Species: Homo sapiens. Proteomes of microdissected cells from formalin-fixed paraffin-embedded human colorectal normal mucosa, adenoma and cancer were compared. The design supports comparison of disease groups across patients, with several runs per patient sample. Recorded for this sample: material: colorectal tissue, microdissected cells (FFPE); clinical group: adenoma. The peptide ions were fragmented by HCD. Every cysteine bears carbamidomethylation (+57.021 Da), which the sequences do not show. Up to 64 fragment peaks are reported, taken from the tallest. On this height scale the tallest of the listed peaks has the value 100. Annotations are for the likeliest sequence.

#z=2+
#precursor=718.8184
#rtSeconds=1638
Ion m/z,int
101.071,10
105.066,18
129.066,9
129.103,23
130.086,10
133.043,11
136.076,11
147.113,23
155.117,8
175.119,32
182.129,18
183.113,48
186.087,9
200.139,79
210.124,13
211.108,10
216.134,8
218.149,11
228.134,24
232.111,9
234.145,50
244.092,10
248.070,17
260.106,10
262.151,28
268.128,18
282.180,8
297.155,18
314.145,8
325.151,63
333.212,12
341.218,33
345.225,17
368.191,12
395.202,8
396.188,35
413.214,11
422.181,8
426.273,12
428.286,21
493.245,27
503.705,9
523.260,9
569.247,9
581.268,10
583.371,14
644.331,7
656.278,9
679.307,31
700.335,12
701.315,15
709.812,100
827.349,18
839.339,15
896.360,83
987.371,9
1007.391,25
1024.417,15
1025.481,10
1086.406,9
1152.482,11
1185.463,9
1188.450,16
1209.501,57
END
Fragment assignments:
  147.113 y1
  234.145 y2
  333.212 y3
  493.245 y4
  679.307 y6
  839.339 y7
  896.360 y8
  1024.417 y9
  1152.482 y11
  1209.501 y12
  228.134 b2
  413.214 b5
  129.103 y1-H2O
  130.086 y1-NH3
  216.134 y2-H2O
  1007.391 y9-NH3
  503.705 y9-H2O++
  210.124 b2-H2O
  211.108 b2-NH3
  268.128 b3-NH3
  325.151 b4-NH3
  395.202 b5-H2O
  396.188 b5-NH3
  523.260 b6-H2O
  581.268 b7-NH3
  1086.406 b11-H2O
  101.071 a1
  200.139 a2
  709.812 parent-H2O++
  129.066 internal-GA
  186.087 internal-QG
  232.111 internal-CV-CO
  260.106 internal-CV
  314.145 internal-GGAQ
  133.043 imm. C(cam)
Candidates, best first:
#1 QVGGAQGCGECVSK (prob. 99%)
Mods: only the fixed ones
Elemental formula: C55H93N19O22S2
Mass error: +2.7 ppm
Backbone bonds with an ion: 10 of 13
Protein match: IgGFc-binding protein (FCGBP, Q9Y6R7)
Taxon: Homo sapiens
Observed mass: 1435.622 Da
Order taken from the database: Q1-V2, G4-A5, G9-E10